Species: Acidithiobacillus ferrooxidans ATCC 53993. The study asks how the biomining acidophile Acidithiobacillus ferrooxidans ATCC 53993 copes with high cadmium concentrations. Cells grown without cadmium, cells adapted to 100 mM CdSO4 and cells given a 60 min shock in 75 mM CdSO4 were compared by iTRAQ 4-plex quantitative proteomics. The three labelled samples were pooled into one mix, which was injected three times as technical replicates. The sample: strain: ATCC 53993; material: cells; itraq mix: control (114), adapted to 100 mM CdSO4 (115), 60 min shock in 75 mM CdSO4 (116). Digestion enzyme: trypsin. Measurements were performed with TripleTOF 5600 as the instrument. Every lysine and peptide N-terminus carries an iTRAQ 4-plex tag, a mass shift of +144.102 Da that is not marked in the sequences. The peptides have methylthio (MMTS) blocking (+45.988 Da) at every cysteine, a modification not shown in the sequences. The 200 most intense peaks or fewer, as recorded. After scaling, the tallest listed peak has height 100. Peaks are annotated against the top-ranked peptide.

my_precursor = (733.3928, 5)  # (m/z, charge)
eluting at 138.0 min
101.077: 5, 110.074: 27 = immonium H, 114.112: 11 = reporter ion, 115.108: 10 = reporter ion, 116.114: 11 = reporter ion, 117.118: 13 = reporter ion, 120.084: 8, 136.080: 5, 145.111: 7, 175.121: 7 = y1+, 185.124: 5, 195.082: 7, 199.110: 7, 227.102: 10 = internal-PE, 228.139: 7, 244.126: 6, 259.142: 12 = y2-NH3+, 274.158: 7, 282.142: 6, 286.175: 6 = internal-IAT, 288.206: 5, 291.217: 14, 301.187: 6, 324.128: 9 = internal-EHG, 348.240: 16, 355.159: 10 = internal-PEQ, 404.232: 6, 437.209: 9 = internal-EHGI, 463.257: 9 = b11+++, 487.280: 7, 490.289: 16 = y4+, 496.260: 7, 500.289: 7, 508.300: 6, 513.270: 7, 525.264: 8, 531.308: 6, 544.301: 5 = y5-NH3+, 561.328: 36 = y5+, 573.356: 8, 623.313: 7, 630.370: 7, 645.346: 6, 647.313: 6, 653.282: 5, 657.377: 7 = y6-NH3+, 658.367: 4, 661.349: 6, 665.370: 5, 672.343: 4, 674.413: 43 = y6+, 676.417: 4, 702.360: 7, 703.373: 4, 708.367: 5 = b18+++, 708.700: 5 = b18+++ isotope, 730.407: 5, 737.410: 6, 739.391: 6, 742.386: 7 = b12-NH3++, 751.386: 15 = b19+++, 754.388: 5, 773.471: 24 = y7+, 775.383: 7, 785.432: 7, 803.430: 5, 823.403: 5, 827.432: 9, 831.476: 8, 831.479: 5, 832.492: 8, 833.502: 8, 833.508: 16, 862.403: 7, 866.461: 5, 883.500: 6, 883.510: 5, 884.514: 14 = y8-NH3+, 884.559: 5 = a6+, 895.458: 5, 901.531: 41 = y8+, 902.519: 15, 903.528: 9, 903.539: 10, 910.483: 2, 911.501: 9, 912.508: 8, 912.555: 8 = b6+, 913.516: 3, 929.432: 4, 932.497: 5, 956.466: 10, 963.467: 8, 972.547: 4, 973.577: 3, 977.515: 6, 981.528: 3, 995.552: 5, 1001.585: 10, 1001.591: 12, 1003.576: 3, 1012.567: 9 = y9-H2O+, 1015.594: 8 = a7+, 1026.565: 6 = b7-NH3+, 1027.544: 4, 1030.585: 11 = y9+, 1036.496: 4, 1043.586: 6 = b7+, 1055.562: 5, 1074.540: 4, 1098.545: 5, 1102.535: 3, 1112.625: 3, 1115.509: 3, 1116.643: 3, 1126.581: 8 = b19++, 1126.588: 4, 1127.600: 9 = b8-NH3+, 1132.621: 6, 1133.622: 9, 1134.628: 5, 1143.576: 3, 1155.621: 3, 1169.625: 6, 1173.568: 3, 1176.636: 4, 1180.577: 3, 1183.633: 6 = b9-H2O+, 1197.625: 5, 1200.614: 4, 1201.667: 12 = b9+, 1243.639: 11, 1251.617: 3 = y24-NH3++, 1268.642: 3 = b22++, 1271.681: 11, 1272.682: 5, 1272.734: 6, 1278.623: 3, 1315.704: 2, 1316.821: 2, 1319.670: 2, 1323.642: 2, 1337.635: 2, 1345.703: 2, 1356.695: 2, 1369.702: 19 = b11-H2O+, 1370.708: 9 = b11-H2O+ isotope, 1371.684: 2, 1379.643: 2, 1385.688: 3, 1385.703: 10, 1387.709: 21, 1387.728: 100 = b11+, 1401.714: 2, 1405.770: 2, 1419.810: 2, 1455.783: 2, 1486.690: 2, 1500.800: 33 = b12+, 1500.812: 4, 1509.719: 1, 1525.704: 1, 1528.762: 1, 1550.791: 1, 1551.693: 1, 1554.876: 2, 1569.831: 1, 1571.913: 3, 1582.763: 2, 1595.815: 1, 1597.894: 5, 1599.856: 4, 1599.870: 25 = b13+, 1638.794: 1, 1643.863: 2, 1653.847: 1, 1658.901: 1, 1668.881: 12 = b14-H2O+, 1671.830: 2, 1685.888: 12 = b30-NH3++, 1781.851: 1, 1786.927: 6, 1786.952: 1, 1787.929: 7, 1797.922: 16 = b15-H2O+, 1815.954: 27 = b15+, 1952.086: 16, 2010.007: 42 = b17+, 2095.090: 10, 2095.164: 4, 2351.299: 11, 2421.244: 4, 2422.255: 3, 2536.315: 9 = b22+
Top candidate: KRGPGQMTGADIVSEHGIEVANPEQVIATLTR
Est. probability: 98%
Other contenders: none
PTMs: only the fixed ones | Chemical formula: C151[13C]6H264N46[15N]2O50S | Theoretical neutral mass: 3661.9454 Da | Error: -4.8 ppm | Share of listed intensity explained: 50% | Bond coverage: 18 of 31 | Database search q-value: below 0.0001 | Protein match: DNA-directed RNA polymerase subunit alpha (rpoA, A0A2W1K6M9) | Protein positions: 103-134 | Measured neutral mass: 3661.928 Da | Order not shown by the fragments: K1-Q6, T8-G9, A10-D11, S14-E15, H16-G17, V20-N22, T29-T31